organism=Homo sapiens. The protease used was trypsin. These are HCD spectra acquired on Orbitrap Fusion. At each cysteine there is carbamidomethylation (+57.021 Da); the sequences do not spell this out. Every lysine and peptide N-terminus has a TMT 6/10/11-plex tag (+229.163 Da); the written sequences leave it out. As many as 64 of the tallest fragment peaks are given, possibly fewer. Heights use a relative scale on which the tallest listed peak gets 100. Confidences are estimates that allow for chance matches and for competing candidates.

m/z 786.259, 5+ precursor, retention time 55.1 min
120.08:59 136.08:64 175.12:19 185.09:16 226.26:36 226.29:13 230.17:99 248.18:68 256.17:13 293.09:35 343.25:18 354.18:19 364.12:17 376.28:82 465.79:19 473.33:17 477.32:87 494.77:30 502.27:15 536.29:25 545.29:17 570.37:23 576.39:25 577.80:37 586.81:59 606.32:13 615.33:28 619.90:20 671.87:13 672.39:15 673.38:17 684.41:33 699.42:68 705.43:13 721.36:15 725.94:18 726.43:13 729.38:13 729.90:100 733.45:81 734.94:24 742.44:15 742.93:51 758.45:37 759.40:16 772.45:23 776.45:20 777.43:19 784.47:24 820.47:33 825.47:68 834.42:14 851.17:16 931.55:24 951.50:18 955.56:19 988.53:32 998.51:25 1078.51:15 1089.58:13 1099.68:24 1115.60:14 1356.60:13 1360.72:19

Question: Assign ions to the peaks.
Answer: intact tag at 230.17 | int PQQ at 354.18 | y1 at 376.28 | y2 at 477.32 | b7++ at 570.37 | y3 at 576.39 | b8++ at 619.90 | b9++ at 684.41 | y4 at 705.43 | b10-H2O++ at 725.94 | b10-NH3++ at 726.43 | b15+++ at 733.45 | b10++ at 734.94 | b11++ at 784.47 | y5 at 820.47 | b18+++ at 851.17 | b20+++ at 931.55 | y6 at 951.50 | b15++ at 1099.68

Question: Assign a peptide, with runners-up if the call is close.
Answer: TSPKPAVVETVTTAKPQQIQALMDEVTK
Match confidence: 99%
Other contenders: none close

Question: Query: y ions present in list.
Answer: y1, y2, y3, y4, y5 and y6.